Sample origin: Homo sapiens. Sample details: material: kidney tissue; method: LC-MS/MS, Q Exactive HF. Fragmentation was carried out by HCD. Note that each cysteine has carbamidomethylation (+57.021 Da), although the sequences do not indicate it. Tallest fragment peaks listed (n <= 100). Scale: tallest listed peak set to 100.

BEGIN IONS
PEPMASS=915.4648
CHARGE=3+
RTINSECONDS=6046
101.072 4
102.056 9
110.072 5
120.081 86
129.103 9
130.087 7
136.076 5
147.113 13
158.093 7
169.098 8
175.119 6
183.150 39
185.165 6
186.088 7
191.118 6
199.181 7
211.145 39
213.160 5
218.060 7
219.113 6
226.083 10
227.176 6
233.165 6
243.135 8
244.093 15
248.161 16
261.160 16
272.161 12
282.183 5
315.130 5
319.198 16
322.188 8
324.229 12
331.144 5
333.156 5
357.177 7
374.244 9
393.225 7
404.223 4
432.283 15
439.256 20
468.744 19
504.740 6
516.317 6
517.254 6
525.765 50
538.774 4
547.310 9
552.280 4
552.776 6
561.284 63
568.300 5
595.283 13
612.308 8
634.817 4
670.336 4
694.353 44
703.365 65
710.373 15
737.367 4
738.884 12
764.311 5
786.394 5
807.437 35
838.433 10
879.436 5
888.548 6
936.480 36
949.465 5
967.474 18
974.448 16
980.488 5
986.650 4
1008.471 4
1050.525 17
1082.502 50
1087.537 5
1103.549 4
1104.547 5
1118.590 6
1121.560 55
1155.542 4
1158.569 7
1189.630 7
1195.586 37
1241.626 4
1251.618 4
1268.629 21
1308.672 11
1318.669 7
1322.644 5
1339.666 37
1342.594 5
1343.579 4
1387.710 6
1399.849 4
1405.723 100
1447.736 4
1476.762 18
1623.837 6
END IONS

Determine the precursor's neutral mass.
Multiplying (m/z − 1.00728) by 3 gives a neutral mass of 2743.373 Da.

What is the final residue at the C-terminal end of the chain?
Lysine, i.e. K.

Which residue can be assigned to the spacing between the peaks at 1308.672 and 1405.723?
The peaks are 97.051 apart, matching proline (P) with residue mass 97.053.

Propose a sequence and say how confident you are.
LAHASDVLENAFAPLLDEQYDLATK
Certainty: 0.99

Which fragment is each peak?
1405.723: y12, 120.081: imm. F, 703.365: y12(2+), 561.284: b11(2+), 1121.560: b11, 525.765: b10(2+), 1082.502: y9, 694.353: b7, 211.145: PL internal, 183.150: PL-CO internal, 1339.666: b13, 1195.586: y10, 936.480: b9, 807.437: b8, 1268.629: b12, 439.256: PLLD internal, 468.744: b9(2+), 967.474: y8, 1476.762: y13, 1050.525: b10, 248.161: y2, 319.198: y3, 432.283: y4, 710.373: y6, 244.093: EN internal, 147.113: y1, 595.283: b6, 738.884: y13(2+), 324.229: PLL internal, 1308.672: y11, 838.433: y7, 226.083: EN-H2O internal, 129.103: y1-H2O, 102.056: imm. E, 547.310: y5, 243.135: LE internal, 322.188: b3, 169.098: AP internal, 186.088: NA internal, 393.225: b4, 199.181: LL-CO internal, 357.177: LEN internal, 130.087: y1-NH3, 158.093: NA-CO internal, 227.176: LL internal, 1623.837: y14, 219.113: AF internal, 1387.710: y12-H2O, 191.118: AF-CO internal, 185.165: VL-CO internal, 517.254: b10-NH3(2+), 552.776: b11-NH3(2+), 282.183: APL internal, 136.076: imm. Y, 110.072: imm. H, 568.300: PLLDE internal, 1322.644: b13-NH3, 333.156: NAF internal, 213.160: VL internal, 1104.547: b11-H2O isotope, 949.465: y8-H2O, 315.130: ENA internal, 101.072: imm. Q, 634.817: b12(2+), 670.336: b13(2+), 404.223: b8(2+), 1103.549: b11-H2O, 552.280: b11-H2O(2+)

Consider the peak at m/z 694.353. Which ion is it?
m/z: 694.353 | Ion: b7 | Description: the first 7 residues (LAHASDV), charge 1+

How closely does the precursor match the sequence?
From the calculated m/z, 915.4641, an error of +0.8 ppm follows.